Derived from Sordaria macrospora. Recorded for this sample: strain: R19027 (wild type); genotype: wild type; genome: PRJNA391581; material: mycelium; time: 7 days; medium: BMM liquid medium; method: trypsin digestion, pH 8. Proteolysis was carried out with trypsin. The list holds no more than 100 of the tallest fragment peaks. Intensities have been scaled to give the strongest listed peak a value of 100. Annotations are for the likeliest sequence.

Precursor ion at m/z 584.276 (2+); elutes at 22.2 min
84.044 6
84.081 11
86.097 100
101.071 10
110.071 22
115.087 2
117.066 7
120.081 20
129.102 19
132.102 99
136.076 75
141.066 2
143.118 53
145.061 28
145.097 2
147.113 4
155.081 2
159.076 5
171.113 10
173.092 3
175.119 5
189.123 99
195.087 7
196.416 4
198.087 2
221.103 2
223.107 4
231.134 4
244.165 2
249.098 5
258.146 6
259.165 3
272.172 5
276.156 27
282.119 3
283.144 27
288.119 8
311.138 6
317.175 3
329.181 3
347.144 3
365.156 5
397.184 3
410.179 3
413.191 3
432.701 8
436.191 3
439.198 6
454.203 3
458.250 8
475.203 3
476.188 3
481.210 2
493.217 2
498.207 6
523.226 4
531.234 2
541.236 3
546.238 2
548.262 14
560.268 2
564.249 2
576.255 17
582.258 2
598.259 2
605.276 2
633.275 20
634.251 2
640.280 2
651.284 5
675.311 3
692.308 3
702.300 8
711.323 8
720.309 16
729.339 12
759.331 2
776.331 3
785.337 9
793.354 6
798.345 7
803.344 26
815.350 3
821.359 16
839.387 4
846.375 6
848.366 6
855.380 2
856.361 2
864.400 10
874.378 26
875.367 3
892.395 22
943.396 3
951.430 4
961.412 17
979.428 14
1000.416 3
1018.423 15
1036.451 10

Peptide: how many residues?
The peptide has 11 residues.

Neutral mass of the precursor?
From (m/z − 1.00728) × 2 we get 1166.537 Da.

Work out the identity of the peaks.
ion	m/z
y1	132.102
y2	189.123
y3	276.156
b2	311.138
b3	439.198
b4	576.255
b5	633.275
b6	720.309
b7	821.359
b8	892.395
b9	979.428
b10	1036.451
y2-18	171.113
y3-18	258.146
y4-18	329.181
b6-18	702.300
b7-18	803.344
b8-18	874.378
b8-17	875.367
b9-18	961.412
b9-18^2	481.210
a2	283.144
a4	548.262
a8	864.400
a9	951.430
GS-28 internal	117.066
AS-18 internal	141.066
GS internal	145.061
TA-28 internal	145.097
TA-18 internal	155.081
AS internal	159.076
TA internal	173.092
HG internal	195.087
HGS internal	282.119
QHGS internal	410.179
FQH internal	413.191
immonium Q-17	84.044
immonium L/I	86.097
immonium Q	101.071
immonium H	110.071
immonium F	120.081
immonium Y	136.076

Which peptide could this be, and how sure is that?
YFQHGSTASGL
P(correct): 0.99